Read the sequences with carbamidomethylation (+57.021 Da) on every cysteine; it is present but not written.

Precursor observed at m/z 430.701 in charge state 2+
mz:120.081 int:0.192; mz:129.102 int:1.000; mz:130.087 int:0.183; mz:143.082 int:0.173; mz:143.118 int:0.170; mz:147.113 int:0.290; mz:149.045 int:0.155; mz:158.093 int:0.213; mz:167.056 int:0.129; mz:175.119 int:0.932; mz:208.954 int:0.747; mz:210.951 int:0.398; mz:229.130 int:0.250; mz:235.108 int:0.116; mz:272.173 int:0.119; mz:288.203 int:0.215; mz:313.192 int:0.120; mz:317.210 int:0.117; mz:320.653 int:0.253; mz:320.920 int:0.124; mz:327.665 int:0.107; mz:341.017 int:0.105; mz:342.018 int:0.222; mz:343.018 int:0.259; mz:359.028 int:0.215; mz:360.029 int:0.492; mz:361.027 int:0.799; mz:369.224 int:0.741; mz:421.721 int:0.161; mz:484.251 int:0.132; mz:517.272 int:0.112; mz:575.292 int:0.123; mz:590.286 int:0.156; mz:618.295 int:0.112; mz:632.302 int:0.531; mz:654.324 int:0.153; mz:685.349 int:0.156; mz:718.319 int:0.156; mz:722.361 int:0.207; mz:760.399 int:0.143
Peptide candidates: {"AASM[Oxidation]DPPR": "99%"}
PTMs: oxidation on M4; Formula: C34H57N11O13S; Cleavages seen: 5 of 7; From protein: Inverted formin-2 (INF2, Q27J81); Observed mass: 859.387 Da; Residues the ladder does not order: S3-M4
Peak identities:
175.119	y1
369.224	y3
158.093	y1-NH3
143.082	b2
718.319	y6
654.324	y6-CH4SO
484.251	y4
272.173	y2

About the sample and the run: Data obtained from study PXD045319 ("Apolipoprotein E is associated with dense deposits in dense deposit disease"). Material from Homo sapiens was analysed. Recorded for this sample: material: laser-microdissected glomeruli (FFPE kidney biopsy). Digestion was done with trypsin.